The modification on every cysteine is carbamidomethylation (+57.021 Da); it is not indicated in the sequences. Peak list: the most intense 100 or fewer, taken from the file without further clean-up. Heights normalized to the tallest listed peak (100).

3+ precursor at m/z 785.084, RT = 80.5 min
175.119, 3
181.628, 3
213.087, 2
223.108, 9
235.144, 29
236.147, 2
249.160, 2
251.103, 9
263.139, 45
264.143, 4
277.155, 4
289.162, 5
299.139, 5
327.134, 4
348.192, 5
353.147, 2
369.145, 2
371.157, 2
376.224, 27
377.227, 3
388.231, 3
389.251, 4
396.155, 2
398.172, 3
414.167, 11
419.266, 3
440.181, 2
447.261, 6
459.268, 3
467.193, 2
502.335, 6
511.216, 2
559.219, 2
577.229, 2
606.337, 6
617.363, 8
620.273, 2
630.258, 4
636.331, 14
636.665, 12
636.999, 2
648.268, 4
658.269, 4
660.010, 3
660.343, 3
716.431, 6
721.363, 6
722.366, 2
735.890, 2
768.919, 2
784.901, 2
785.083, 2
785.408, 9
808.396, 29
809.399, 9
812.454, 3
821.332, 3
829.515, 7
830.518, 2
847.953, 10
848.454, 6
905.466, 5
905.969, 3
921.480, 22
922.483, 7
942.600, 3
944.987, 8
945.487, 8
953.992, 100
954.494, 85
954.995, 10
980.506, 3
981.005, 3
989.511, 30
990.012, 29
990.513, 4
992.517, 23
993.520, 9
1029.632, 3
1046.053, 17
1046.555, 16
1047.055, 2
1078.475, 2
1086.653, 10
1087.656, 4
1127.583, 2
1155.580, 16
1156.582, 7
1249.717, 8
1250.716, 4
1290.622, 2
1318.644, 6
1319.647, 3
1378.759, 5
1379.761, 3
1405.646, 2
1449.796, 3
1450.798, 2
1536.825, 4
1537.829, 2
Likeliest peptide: VYLAPDGTSAEYGSILVDINKK (secure)
Elemental formula: C106H169N25O35; Calculated mass: 2352.2213 Da; Explained intensity: 66%; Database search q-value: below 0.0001; Measured neutral mass: 2352.230 Da
Assigned peaks:
213.087,internal-PD
235.144,a2
236.147,a2 isotope
249.160,internal-YL-CO
263.139,b2
264.143,b2 isotope
277.155,internal-YL
348.192,internal-YLA
371.157,internal-PDGT
376.224,b3
377.227,b3 isotope
389.251,y3
419.266,a4
447.261,b4
502.335,y4
617.363,y5
660.010,y19+++
660.343,y19+++ isotope
716.431,y6
768.919,y14++
785.083,prec+++
829.515,y7
830.518,y7 isotope
847.953,y16++
848.454,y16++ isotope
905.466,y17++
905.969,y17++ isotope
942.600,y8
944.987,y18-H2O++
945.487,y18-H2O++ isotope
953.992,y18++
954.494,y18++ isotope
954.995,y18++ 2nd isotope
980.506,y19-H2O++
981.005,y19-H2O++ isotope
989.511,y19++
990.012,y19++ isotope
990.513,y19++ 2nd isotope
1029.632,y9
1046.053,y20++
1046.555,y20++ isotope
1047.055,y20++ 2nd isotope
1086.653,y10
1087.656,y10 isotope
1127.583,y21++
1249.717,y11
1250.716,y11 isotope
1378.759,y12
1379.761,y12 isotope
1449.796,y13
1450.798,y13 isotope
1536.825,y14
1537.829,y14 isotope
Looks chimeric with: SYYYAISDFAVGGR, 2+, precursor 784.88. Ions: y1 175.119, b2 251.103, y3 289.162, y4 388.231, b3 414.167, y5 459.268, b4 577.229, y6 606.337, b5 648.268, y7 721.363, y8 808.396, y9 921.480, y10 992.517, y11 1155.580, y12 1318.644

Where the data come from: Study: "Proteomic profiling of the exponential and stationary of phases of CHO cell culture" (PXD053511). Organism: Cricetulus griseus. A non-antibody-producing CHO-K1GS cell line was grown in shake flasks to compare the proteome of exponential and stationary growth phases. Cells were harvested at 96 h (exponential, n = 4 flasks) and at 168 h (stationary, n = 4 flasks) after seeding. Recorded for this sample: strain: CHO-K1GS (non-antibody producing); material: cell pellet; medium: CD FortiCHO with 4 mM L-glutamine; treatment: cycloheximide before harvest; dose: 100 µg/ml for 5 min; time: 96 h (exponential phase). enzyme=trypsin. MS2 spectra: HCD, acquired on Orbitrap Eclipse.